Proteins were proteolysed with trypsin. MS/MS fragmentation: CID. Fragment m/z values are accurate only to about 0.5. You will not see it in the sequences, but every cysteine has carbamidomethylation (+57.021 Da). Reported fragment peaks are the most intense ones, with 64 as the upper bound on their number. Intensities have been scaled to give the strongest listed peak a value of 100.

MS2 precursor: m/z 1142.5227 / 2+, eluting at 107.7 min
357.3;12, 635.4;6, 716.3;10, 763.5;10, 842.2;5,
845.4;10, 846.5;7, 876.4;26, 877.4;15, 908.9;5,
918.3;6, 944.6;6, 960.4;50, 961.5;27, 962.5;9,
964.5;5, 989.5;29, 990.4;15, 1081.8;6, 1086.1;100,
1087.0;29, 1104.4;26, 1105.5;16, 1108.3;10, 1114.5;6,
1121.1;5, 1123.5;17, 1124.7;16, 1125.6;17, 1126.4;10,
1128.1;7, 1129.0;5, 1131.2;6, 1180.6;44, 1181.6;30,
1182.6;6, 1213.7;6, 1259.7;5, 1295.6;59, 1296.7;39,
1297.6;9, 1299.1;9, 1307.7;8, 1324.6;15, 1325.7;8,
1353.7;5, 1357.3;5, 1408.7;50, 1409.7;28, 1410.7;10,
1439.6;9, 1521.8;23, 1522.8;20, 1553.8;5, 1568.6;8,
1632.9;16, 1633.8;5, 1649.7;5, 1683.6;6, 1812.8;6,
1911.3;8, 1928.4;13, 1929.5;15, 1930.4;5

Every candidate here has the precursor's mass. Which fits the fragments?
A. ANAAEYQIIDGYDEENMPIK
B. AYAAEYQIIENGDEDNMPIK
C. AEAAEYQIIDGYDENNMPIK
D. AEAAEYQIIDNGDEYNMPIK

C

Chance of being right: 99%
Fragment matches: 1295.6: y11, 960.4: y8, 1408.7: y12, 1180.6: y10, 1296.7: y11 isotope, 1181.6: y10 isotope, 989.5: b9, 1409.7: y12 isotope, 1104.4: b10, 876.4: b8, 1521.8: y13, 1522.8: y13 isotope, 1123.5: y9, 877.4: b8 isotope, 990.4: b9 isotope, 1324.6: b12, 357.3: y3, 716.3: y6, 763.5: b7, 845.4: y7, 1439.6: b13, 1325.7: b12 isotope, 1568.6: b14, 635.4: b6, 1812.8: y15, 1649.7: y14